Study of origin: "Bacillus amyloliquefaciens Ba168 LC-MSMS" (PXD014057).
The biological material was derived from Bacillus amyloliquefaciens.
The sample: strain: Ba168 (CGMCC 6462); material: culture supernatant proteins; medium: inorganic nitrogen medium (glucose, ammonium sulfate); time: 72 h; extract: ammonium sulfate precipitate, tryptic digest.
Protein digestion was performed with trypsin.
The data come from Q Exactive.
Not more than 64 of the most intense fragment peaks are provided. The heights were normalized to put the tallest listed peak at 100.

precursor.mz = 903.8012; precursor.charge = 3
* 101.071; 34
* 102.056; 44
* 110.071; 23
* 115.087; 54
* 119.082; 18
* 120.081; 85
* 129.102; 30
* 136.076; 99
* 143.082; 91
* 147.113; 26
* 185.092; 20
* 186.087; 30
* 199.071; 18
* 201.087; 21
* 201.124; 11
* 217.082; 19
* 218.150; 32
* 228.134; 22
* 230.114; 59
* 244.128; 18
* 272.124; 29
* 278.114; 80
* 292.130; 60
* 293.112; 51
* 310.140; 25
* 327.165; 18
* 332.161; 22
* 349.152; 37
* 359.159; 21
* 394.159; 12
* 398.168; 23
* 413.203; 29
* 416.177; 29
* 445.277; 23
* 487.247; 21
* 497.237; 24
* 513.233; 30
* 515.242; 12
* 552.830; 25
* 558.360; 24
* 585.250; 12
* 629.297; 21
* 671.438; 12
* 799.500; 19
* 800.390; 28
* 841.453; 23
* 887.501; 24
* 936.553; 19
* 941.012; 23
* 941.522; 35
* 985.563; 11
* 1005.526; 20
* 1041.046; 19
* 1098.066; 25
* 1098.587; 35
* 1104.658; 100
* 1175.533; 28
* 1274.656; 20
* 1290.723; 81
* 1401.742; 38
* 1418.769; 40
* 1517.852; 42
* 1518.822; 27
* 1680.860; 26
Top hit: AAESGVNAESLYVQGEPAHQILNIAK
Match probability: 0.99
PTMs: none; Formula: C118H189N33O40; Calculated monoisotopic mass: 2708.3770 Da; Cleavages seen: 19 of 25; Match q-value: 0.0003; Precursor neutral mass: 2708.382 Da
Fragment annotation: y1 (147.11) | y2 (218.15) | y4 (445.28) | y5 (558.36) | y6 (671.44) | y7 (799.50) | y8 (936.55) | y10 (1104.66) | y10++ (552.83) | y12 (1290.72) | y13 (1418.77) | y14 (1517.85) | y17++ (941.01) | y18++ (1005.53) | y19++ (1041.05) | y20++ (1098.07) | b2 (143.08) | b3 (272.12) | b4 (359.16) | b5 (416.18) | b6 (515.24) | b7 (629.30) | y1-H2O (129.10) | y2-NH3 (201.12) | y13-NH3 (1401.74) | b5-H2O (398.17) | b6-H2O (497.24) | b12-NH3 (1175.53) | a2 (115.09) | a3 (244.13) | a6 (487.25) | internal-NA (186.09) | internal-ES-H2O (199.07) | internal-AE (201.09) | internal-ES (217.08) | internal-VQ (228.13) | immonium Q (101.07) | immonium E (102.06) | immonium H (110.07) | immonium Y (136.08) | y17++ iso1 (941.52)